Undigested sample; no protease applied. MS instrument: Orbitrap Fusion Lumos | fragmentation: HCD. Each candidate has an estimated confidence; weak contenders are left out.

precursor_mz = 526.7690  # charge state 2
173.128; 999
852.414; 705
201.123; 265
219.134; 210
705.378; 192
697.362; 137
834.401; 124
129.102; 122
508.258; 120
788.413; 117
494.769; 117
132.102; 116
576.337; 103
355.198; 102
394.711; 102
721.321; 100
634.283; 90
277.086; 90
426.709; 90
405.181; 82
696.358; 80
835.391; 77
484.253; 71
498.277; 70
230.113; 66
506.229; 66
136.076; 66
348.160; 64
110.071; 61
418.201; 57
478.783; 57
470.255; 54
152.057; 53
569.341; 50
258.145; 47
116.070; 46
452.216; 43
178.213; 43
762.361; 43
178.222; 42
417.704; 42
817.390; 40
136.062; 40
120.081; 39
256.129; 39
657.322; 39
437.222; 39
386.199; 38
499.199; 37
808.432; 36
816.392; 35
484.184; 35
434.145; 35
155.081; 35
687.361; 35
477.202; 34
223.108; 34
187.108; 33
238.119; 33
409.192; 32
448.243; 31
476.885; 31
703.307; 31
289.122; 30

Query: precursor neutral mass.
It is 1051.523 Da, since (m/z − 1.00728) × 2 gives that value.

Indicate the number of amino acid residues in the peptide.
Its length is 9 residues.

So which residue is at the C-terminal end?
Leucine or isoleucine (L/I).

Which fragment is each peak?
y_1 +L	132.102
y_2 +S	219.134
y_4 +TQ	448.243
y_5 +K	576.337
y_6 +E	705.378
y_7 +M[Oxidation]	852.414
y_7^2	426.709
b_2 +SI	201.123
b_3 +M[Oxidation]	348.160
b_4 +E	477.202
b_7 +KTQ	834.401
b_7^2	417.704
y_6-H2O	687.361
y_7-CH4SO	788.413
y_7-NH3	835.391
y_7-CH4SO^2	394.711
y_7-NH3^2	418.201
b_7-H2O	816.392
b_7-NH3^2	409.192
b_8-H2O^2	452.216
a_2	173.128
parent-CH4SO^2	494.769
int TQ	230.113
int EK	258.145
int M[Oxidation]E	277.086
int M[Oxidation]EK	405.181
int M[Oxidation]EKT	506.229

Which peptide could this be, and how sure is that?
SIM[Oxidation]EKTQSL [0.99]